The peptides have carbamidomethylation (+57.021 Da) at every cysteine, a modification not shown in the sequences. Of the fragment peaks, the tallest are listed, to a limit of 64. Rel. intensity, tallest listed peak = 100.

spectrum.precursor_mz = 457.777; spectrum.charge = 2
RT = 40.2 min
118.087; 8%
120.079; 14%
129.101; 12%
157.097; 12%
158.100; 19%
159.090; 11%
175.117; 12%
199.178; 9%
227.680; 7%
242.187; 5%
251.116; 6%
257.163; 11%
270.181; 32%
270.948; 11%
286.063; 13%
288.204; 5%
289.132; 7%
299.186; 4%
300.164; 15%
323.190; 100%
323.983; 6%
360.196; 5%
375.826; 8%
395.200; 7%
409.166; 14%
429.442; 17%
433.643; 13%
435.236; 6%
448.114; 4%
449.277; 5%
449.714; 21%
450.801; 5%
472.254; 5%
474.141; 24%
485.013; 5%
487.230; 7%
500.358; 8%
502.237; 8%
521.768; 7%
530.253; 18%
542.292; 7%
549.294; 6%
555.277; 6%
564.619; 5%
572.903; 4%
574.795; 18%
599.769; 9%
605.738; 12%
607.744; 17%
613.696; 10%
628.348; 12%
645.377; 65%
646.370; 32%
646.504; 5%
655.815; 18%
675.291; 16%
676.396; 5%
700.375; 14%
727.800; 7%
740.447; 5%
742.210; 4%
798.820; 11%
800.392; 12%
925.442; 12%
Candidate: [Carbamyl]-LLPPYLR (75%)
Observed mass: 913.539 Da
Fragment ions:
a1: 129.10
b1: 157.10
y1: 175.12
a2: 242.19
b2: 270.18
y2: 288.20
y5++: 323.19
y5-NH3: 628.35
y5: 645.38
b6: 740.45

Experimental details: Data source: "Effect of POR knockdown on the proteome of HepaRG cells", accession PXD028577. Sample: Homo sapiens. Recorded for this sample: strain: HepaRG; material: differentiated HepaRG cells; genotype: vector control. Digestion was done with trypsin. Spectrometer: 6550 iFunnel Q-TOF LC/MS.